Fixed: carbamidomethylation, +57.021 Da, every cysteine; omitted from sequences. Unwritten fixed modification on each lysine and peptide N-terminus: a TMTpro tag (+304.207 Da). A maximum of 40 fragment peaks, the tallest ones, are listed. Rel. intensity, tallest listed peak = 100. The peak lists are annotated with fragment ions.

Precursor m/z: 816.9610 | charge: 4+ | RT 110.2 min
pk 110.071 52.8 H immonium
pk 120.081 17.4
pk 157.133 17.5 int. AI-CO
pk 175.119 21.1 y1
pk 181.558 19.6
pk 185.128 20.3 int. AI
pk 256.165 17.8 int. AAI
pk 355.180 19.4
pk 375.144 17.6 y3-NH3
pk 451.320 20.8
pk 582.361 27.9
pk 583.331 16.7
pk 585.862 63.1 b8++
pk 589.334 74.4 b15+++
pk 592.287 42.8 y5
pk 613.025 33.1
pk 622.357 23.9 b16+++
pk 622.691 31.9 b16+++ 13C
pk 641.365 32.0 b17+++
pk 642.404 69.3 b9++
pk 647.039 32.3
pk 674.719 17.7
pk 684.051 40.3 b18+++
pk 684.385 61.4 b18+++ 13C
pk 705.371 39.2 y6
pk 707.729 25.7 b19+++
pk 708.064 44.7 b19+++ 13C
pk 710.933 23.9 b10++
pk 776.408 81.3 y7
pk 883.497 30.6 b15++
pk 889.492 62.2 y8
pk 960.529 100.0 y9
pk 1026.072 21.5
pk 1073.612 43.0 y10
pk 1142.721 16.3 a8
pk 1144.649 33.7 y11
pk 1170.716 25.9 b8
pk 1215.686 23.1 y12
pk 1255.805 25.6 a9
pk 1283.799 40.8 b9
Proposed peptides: {"VRPGETLLIHSGSGGVGQAAIAIALSLGCR": 0.99}
Formula: C135[13C]7H243N41[15N]2O42S
Monoisotopic mass: 3263.8097 Da
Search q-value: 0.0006
From protein: Fatty acid synthase (FASN, P49327)
Position in protein: 1665-1694
Organism: Homo sapiens
Order taken from the database: V1-L8, S11-G15, S26-C29

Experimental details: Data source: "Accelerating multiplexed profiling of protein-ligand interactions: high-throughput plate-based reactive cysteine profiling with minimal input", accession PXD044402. Origin (species): Homo sapiens. Sample conditions: strain: HEK293T; material: cell lysate; extract: DBIA-labelled cysteine peptides, streptavidin enrichment. Digest: trypsin. Instrument: Orbitrap Eclipse, HCD.